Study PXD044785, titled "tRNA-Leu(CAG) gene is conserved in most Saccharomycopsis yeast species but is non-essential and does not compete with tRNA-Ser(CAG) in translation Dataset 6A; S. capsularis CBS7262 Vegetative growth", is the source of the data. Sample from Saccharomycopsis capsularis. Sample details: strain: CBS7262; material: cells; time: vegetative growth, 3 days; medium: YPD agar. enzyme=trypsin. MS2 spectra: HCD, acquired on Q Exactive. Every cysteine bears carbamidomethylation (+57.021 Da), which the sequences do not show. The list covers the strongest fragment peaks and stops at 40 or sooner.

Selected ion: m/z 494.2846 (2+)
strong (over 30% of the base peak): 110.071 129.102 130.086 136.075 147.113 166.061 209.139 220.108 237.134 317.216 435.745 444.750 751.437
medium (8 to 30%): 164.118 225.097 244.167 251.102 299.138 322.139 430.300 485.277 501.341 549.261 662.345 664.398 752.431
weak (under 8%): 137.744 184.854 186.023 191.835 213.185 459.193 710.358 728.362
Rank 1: VHSYAIGLK [99%]
Mass error: -0.3 ppm
Backbone bonds with an ion: 8 of 8
Source protein: asparagine synthase (glutamine-hydrolyzing) (DASC09_063260, A0AAV5QWQ5)
Location: 280-288
Stretches of unproven order: none
Explained peaks: 110.07 (imm(H)), 129.10 (y1-H2O), 130.09 (y1-NH3), 136.08 (imm(Y)), 147.11 (y1), 209.14 (a2), 225.10 (int HS), 237.13 (b2), 251.10 (int SY), 317.22 (y3), 322.14 (int SYA), 430.30 (y4), 435.75 (y8-H2O++), 444.75 (y8++), 485.28 (prec-H2O++), 501.34 (y5), 664.40 (y6), 710.36 (b7-H2O), 728.36 (b7), 751.44 (y7)